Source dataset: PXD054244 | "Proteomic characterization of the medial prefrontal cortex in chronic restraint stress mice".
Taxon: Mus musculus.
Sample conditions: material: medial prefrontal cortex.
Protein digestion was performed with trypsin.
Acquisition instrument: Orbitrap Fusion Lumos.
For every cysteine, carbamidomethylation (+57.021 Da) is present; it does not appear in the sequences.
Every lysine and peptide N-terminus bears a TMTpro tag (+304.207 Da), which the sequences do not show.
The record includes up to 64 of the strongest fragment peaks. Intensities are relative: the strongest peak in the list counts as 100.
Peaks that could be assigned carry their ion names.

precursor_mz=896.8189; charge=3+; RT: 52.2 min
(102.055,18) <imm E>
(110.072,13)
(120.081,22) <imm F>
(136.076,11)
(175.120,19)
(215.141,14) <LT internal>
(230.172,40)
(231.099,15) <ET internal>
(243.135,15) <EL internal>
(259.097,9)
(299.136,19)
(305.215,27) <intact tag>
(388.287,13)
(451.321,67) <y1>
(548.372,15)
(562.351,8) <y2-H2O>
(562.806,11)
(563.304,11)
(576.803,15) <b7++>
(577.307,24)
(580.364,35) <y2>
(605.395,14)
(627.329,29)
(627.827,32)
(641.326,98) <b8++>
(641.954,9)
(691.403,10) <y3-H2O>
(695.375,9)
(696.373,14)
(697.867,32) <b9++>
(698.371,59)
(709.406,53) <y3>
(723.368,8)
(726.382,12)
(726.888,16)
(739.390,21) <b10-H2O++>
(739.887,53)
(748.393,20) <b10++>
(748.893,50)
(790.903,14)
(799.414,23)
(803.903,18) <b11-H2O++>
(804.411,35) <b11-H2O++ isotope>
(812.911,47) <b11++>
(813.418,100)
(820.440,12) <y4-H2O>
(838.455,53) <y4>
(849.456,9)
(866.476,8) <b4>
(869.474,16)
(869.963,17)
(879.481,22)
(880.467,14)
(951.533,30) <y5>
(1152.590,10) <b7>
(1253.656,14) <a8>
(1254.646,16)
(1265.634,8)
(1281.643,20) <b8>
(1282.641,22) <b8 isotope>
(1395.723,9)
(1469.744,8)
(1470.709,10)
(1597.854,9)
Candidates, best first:
* RFEETGQELTELLEEEK [0.99]
Mods: only the fixed ones | Chemical formula: C105[13C]14H192N24[15N]4O41 | Calculated monoisotopic mass: 2687.4151 Da | Backbone bonds with an ion: 11 of 16 | Species: Mus musculus | Order not fixed by the main ion series: R1-E4, T5-Q7